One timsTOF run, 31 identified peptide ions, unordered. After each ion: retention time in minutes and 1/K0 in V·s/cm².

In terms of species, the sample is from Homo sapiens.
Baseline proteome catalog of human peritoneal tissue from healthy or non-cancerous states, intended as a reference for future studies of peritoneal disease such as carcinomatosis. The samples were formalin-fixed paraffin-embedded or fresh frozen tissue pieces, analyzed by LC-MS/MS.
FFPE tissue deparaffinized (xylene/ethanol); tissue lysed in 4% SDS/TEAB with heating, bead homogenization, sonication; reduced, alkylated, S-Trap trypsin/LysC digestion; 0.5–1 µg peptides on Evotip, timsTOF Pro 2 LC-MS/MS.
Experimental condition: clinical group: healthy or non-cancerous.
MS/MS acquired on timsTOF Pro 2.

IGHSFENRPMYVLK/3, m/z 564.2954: 28.2 min, 1/K0 0.850
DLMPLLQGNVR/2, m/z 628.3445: 62.3 min, 1/K0 0.926
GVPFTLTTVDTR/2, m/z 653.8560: 51.3 min, 1/K0 0.975
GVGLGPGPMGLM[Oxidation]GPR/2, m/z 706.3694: 45.0 min, 1/K0 0.983
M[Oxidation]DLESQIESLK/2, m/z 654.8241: 59.2 min, 1/K0 0.964
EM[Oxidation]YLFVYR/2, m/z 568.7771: 51.1 min, 1/K0 0.904
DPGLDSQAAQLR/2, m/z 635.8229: 27.9 min, 1/K0 0.945
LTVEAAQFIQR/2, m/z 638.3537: 46.9 min, 1/K0 0.935
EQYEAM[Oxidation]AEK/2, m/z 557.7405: 6.0 min, 1/K0 0.901
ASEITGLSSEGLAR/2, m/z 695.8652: 35.9 min, 1/K0 0.982
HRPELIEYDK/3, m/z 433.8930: 13.5 min, 1/K0 0.750
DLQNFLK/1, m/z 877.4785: 50.0 min, 1/K0 1.204
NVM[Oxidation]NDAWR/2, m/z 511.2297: 15.1 min, 1/K0 0.818
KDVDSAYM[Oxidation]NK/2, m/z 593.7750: 5.6 min, 1/K0 0.900
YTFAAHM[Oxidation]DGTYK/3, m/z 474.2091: 17.3 min, 1/K0 0.769
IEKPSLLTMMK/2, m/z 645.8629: 45.1 min, 1/K0 0.962
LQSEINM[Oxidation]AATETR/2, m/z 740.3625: 19.0 min, 1/K0 0.993
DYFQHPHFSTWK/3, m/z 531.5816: 40.2 min, 1/K0 0.814
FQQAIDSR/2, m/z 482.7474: 10.8 min, 1/K0 0.829
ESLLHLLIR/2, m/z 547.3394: 64.1 min, 1/K0 0.898
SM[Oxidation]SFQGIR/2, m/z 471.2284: 17.4 min, 1/K0 0.802
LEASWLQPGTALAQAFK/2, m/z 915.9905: 76.2 min, 1/K0 1.111
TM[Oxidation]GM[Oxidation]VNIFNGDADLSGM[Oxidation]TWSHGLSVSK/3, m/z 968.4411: 62.6 min, 1/K0 1.162
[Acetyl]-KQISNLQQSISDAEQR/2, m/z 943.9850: 45.3 min, 1/K0 1.131
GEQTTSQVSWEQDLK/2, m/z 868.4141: 40.0 min, 1/K0 1.088
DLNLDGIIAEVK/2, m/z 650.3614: 74.4 min, 1/K0 0.976
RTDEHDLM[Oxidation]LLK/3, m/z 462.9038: 20.9 min, 1/K0 0.783
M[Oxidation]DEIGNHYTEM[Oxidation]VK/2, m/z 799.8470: 16.4 min, 1/K0 1.078
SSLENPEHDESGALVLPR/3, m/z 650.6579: 37.6 min, 1/K0 0.931
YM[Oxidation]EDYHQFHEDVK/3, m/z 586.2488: 18.7 min, 1/K0 0.871
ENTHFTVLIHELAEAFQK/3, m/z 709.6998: 79.0 min, 1/K0 0.942